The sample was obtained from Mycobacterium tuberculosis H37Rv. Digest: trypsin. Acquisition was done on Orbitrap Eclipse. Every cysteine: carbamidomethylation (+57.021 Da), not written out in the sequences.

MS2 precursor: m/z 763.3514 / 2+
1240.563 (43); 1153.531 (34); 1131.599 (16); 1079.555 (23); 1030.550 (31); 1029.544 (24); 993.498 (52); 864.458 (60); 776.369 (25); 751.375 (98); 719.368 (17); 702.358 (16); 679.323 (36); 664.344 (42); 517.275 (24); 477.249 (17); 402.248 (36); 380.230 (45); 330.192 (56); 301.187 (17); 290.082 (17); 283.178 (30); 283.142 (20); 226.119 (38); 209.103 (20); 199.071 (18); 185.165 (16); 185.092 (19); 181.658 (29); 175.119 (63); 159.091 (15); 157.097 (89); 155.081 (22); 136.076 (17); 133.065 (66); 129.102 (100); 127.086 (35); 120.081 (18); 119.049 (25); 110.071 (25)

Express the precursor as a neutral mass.
By the relation M = (m/z − 1.00728) × 2, M is 1524.688 Da.

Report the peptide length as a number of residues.
Length: 13 residues.

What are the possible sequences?
GVESCELSFDNLR
Confidence: 0.99
Next best: none in contention

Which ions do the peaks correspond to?
a2 129.102, y6 751.375, b2 157.097, y1 175.119, y7 864.458, y8 993.498, y10 1240.563, y5 664.344, y3 402.248, y9 1153.531, y4 517.275, immonium F 120.081, internal CE 290.082